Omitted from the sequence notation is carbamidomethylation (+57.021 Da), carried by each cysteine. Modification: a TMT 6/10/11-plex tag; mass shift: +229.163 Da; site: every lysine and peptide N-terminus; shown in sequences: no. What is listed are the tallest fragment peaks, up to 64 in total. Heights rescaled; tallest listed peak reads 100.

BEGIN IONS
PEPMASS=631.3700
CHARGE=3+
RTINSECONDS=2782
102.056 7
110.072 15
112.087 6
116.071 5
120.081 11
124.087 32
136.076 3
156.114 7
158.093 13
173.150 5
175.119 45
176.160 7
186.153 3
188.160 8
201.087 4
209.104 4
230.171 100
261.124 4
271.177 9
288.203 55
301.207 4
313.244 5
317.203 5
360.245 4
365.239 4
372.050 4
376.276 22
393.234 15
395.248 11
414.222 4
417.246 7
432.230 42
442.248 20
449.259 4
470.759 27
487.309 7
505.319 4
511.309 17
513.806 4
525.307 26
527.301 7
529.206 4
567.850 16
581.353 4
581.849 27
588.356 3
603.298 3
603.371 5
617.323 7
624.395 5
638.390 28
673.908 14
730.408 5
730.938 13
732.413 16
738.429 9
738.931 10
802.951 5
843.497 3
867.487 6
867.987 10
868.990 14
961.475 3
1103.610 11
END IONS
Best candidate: SDKPYILAEELR
Match probability: 99%
Calculated monoisotopic mass: 1891.0821 Da | Bonds covered: 10 of 11 | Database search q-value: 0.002 | Organism: Mus musculus | Neutral mass: 1891.088 Da | Termini: one end was not made by the enzyme | Order taken from the database: P4-Y5
What each peak is:
* 230.171 = tag ion
* 288.203 = y2+
* 175.119 = y1+
* 432.230 = b2+
* 638.390 = b7++
* 581.849 = b6++
* 525.307 = b5++
* 673.908 = b8++
* 730.938 = y10++
* 158.093 = y1-NH3+
* 1103.610 = y9+
* 395.248 = b3++
* 738.931 = b9++ 13C
* 738.429 = b9++
* 271.177 = y2-NH3+
* 102.056 = Imm-E
* 617.323 = y5+
* 417.246 = y3+
* 112.087 = Imm-R-NH3
* 730.408 = y6+
* 317.203 = b1+
* 802.951 = b10++
* 261.124 = int PY
* 414.222 = b2-H2O+
* 201.087 = int AE
* 843.497 = y7+
* 136.076 = Imm-Y

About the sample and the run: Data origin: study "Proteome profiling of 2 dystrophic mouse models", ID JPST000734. The specimen is from Mus musculus. Sample details: strain: C57BL/6 background; material: tibialis anterior muscle; health: mixed: healthy and Duchenne muscular dystrophy models; time: 16 weeks of age; multiplexed genotypes: wild type, mdx, mdx52 (3 mice each); fraction: IEF fraction 57. The enzyme used for digestion was trypsin. Instrument: Q Exactive; fragmentation: HCD.